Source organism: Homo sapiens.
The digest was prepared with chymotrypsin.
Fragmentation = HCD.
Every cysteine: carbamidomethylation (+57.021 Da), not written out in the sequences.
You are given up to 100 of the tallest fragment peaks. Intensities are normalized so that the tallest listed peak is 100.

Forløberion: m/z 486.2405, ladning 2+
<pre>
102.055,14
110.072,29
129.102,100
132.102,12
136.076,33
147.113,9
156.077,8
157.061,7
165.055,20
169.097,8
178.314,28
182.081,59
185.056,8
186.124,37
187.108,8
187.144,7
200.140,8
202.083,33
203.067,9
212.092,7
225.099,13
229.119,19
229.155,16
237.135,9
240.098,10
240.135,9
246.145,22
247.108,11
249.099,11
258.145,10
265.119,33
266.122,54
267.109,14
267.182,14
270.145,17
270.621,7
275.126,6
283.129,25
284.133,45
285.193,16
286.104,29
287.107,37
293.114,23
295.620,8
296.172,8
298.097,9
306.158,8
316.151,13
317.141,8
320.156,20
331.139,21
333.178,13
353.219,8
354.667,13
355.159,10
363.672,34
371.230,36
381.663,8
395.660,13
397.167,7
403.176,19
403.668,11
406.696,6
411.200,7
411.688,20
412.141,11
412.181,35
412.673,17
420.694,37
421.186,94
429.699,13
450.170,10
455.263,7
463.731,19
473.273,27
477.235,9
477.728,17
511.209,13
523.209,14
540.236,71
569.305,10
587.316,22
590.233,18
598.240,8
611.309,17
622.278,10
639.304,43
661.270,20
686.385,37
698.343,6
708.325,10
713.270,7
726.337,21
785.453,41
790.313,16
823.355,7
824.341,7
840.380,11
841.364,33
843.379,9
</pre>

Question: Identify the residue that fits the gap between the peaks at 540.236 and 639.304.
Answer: With a residue mass of 99.068, valine (V) matches the gap of 99.068.

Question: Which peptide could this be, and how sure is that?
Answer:
  KNCHVSNL - 99%

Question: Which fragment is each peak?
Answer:
  540.236 b4
  639.304 b5
  420.694 b7++
  412.181 b7-NH3++
  363.672 b6++
  110.072 immonium H
  246.145 y2
  726.337 b6
  411.688 b7-H2O++
  320.156 b5++
  229.119 y2-NH3
  403.176 b3
  477.728 precursor-NH3++
  611.309 a5
  523.209 b4-NH3
  354.667 b6-H2O++
  333.178 y3
  316.151 y3-NH3
  511.209 internal NCHV
  132.102 y1
  840.380 b7
  412.141 internal NCH
  355.159 b6-NH3++
  569.305 y5
  708.325 b6-H2O
  622.278 b5-NH3
  843.379 y7
  477.235 precursor-H2O++
  823.355 b7-NH3
  270.621 b4++
  397.167 internal CHV
  698.343 a6

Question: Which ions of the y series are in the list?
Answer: y1, y2, y3, y5 and y7.

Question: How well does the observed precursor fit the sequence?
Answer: The deviation from the calculated m/z of 486.2400 is +1.0 ppm.

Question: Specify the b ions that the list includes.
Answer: b3, b4, b5, b6 and b7.

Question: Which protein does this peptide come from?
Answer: Ficolin-2 (FCN2, Q15485), residues 268 to 275.